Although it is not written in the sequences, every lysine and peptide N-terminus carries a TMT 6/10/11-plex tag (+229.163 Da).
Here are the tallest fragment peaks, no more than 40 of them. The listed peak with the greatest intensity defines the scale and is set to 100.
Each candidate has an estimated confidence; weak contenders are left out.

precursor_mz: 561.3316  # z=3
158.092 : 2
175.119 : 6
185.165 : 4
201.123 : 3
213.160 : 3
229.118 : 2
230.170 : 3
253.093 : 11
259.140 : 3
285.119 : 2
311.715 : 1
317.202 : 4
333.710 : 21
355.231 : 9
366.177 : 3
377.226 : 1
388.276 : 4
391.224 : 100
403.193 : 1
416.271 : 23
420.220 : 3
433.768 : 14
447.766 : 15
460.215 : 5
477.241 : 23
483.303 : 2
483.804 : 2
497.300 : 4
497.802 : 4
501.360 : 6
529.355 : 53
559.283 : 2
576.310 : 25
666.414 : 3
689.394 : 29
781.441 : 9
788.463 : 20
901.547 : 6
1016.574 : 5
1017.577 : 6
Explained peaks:
  175.119 y1+
  420.220 y4+
  477.241 y5+
  576.310 y6+
  689.394 y7+
  788.463 y8+
  901.547 y9+
  1016.574 y10+
  317.202 b1+
  416.271 b2+
  529.355 b3+
  666.414 b4+
  333.710 b4++
  781.441 b5+
  391.224 b5++
  447.766 b6++
  497.300 b7++
  158.092 y1-NH3+
  259.140 y2-NH3+
  403.193 y4-NH3+
  460.215 y5-NH3+
  559.283 y6-NH3+
  388.276 a2+
  501.360 a3+
  185.165 internal VI-CO
  201.123 internal DI-CO
  213.160 internal VI
  229.118 internal DI
  253.093 internal HD
  366.177 internal IHD
  230.170 whole tag
  497.802 b7++ 13C
  1017.577 y10+ 13C
Top candidate: SVIHDIVLVGGSTR
Confidence: 99%
Other contenders: -
Modified residues: only the fixed ones
Mass error: +0.2 ppm
Intensity explained: 93%
Cleavages seen: 11 of 13
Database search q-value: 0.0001
Protein match: Heat shock 70 kDa protein cognate 4 (Hsc70-4, P11147)
Residues: 329-342

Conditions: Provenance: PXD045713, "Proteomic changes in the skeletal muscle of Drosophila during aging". The sample originates from Drosophila melanogaster. The sample: run type: fraction series; strain: w1118; material: thorax (skeletal muscle), male; mixed conditions: age 1 week and 8 weeks; fraction: 6. Digestion: trypsin. Measured on Orbitrap Fusion (HCD).